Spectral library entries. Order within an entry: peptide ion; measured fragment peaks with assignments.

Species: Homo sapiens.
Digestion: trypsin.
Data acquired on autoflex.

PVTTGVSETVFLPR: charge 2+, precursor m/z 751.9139
197.13 79 b2
272.17 207 y2
298.17 345 b3
359.19 83 internal-VTTG
381.21 118 b4-18
385.25 96 y3
399.22 142 b4
428.25 64 a5
438.23 215 b5-18
456.24 202 b5
527.32 149 a6
532.32 178 y4
555.31 322 b6
622.83 54
631.38 179 y5
638.37 59
642.34 130 b7
653.84 145 y12^2
654.36 167
686.37 53
708.38 107
732.44 387 y6
733.90 123
734.40 179
742.90 480 p-18^2
787.41 68
831.41 117
845.39 120
861.48 307 y7
884.90 62
944.49 84
948.51 999 y8
971.50 79 b10
978.47 110
1030.56 54 y9-17
1047.58 277 y9
1104.60 518 y10
1125.56 62
1205.65 331 y11
1306.69 552 y12
Assignment confidence: confident